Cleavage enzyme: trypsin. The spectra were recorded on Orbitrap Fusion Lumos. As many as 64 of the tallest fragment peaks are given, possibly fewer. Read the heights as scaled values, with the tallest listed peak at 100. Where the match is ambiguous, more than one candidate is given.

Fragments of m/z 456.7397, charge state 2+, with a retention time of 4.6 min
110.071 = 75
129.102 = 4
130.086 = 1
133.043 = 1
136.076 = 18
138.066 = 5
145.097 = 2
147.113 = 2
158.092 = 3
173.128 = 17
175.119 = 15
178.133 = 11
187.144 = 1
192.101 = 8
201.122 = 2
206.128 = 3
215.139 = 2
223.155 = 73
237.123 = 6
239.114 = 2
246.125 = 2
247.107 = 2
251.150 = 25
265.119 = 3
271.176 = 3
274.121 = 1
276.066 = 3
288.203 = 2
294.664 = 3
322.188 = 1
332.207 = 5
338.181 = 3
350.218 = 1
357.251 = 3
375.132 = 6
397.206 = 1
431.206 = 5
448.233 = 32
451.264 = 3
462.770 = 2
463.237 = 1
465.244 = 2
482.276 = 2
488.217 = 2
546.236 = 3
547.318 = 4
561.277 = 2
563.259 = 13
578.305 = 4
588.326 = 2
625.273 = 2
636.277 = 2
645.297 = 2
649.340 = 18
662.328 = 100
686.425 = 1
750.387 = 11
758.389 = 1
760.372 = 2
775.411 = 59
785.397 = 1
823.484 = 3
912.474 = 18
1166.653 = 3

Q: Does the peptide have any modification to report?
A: Yes, report carbamidomethylation on C5.

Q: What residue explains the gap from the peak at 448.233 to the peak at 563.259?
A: They sit 115.026 apart, and that matches aspartate (D) (residue mass 115.027).

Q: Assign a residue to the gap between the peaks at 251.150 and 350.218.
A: gap=99.068; residue=valine (V); residue mass=99.068

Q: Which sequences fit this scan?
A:
1. HIVDC[Carbamidomethyl]IR, 0.99

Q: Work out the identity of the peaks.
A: 175.12 [y1] | 288.20 [y2] | 448.23 [y3] | 563.26 [y4] | 662.33 [y5] | 775.41 [y6] | 251.15 [b2] | 350.22 [b3] | 465.24 [b4] | 625.27 [b5] | 158.09 [y1-NH3] | 271.18 [y2-NH3] | 431.21 [y3-NH3] | 546.24 [y4-NH3] | 645.30 [y5-NH3] | 758.39 [y6-NH3] | 332.21 [b3-H2O] | 223.16 [a2] | 912.47 [precursor] | 246.13 [C[Carbamidomethyl]I-CO internal] | 274.12 [C[Carbamidomethyl]I internal] | 276.07 [DC[Carbamidomethyl] internal] | 375.13 [VDC[Carbamidomethyl] internal] | 488.22 [IVDC[Carbamidomethyl] internal] | 110.07 [immonium H] | 133.04 [immonium C(cam)]